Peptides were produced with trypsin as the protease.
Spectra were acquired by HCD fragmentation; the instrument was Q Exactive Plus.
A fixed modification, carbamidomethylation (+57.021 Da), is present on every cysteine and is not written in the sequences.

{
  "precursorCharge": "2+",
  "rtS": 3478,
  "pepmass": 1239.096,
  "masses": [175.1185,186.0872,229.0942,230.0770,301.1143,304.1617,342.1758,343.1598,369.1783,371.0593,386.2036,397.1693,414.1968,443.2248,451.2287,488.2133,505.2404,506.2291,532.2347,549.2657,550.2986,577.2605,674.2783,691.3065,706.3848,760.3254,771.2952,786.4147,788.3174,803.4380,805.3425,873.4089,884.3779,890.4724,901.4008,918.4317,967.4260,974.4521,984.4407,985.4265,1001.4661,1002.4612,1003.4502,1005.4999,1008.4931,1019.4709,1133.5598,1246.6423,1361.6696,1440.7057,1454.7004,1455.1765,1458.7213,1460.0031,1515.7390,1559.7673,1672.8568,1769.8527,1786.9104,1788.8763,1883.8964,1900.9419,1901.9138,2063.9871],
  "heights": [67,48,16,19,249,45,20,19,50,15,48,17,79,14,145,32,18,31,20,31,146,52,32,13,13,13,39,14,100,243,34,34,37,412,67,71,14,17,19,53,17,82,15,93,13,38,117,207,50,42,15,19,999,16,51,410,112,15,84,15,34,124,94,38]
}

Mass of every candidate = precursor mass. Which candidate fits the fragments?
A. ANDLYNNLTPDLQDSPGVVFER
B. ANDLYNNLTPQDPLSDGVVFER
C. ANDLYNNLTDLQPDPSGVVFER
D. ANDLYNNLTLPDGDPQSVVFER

Selected: A, ANDLYNNLTPDLQDSPGVVFER. Matched ions (b and y): 25 for A, 20 for B, 21 for C and 19 for D.

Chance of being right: 99%
Annotation:
175.1185  y1
186.0872  b2
229.0942  internal NN
230.0770  internal ND
301.1143  b3
304.1617  y2
342.1758  internal NNL
343.1598  internal NDL
386.2036  a4
397.1693  b4-NH3
414.1968  b4
443.2248  internal NNLT
451.2287  y3
505.2404  internal LYNN
549.2657  a5
550.2986  y4
577.2605  b5
674.2783  b6-NH3
691.3065  b6
706.3848  y6
786.4147  y7-NH3
788.3174  b7-NH3
803.4380  y7
805.3425  b7
890.4724  y8
901.4008  b8-NH3
918.4317  b8
1001.4661  b9-H2O
1002.4612  b9-NH3
1005.4999  y9
1019.4709  b9
1133.5598  y10
1246.6423  y11
1361.6696  y12
1440.7057  y13-H2O
1454.7004  b13-H2O
1458.7213  y13
1559.7673  y14
1672.8568  y15
1769.8527  y16-NH3
1786.9104  y16
1883.8964  y17-NH3
1900.9419  y17
2063.9871  y18